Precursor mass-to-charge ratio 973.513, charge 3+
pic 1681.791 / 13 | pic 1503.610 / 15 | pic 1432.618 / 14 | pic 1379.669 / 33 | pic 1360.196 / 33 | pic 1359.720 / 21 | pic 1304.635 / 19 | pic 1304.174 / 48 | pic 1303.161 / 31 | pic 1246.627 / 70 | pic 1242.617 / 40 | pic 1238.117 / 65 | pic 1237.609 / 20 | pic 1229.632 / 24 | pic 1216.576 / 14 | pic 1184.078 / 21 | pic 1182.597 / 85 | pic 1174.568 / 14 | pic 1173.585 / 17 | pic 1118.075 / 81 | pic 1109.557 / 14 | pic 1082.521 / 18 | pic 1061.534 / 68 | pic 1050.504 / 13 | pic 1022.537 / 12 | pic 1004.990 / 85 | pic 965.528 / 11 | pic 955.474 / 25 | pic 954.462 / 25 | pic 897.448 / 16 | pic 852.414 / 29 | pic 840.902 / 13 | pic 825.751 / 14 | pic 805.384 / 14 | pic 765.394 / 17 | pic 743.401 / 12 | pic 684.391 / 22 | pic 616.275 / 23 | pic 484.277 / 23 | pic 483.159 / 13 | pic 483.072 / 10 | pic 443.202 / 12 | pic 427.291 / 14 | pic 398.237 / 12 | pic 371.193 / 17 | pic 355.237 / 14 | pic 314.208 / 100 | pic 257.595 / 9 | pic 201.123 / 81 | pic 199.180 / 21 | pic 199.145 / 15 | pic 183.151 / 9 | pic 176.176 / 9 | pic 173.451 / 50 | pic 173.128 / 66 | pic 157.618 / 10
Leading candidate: TVLIQELITNIATEHGGYSIFTGVGER
Confidence: 0.98
PTMs: none | Formula: C130H208N34O42 | Theoretical neutral mass: 2917.5185 Da | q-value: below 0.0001 | Precursor neutral mass: 2917.517 Da | Order taken from the database: T1-V2, T13-E14, G16-I20, F21-R27
Assigned peaks: 765.394 (y7); 1242.617 (y12); 1379.669 (y13); 805.384 (y15(2+)); 840.902 (y16(2+)); 897.448 (y17(2+)); 954.462 (y18(2+)); 1004.990 (y19(2+)); 1061.534 (y20(2+)); 1118.075 (y21(2+)); 1182.597 (y22(2+)); 1246.627 (y23(2+)); 1303.161 (y24(2+)); 1359.720 (y25(2+)); 201.123 (b2); 314.208 (b3); 427.291 (b4); 684.391 (b6); 1109.557 (y21-NH3(2+)); 1173.585 (y22-H2O(2+)); 1237.609 (y23-H2O(2+)); 1238.117 (y23-NH3(2+)); 173.128 (a2); 355.237 (LIQ internal); 371.193 (IQE internal); 484.277 (LIQE internal)

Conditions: The sample: material: cell lysate; treatment: vehicle (DMSO); time: 4 h. Protease for the digest: trypsin. Analysis was carried out on Orbitrap Fusion.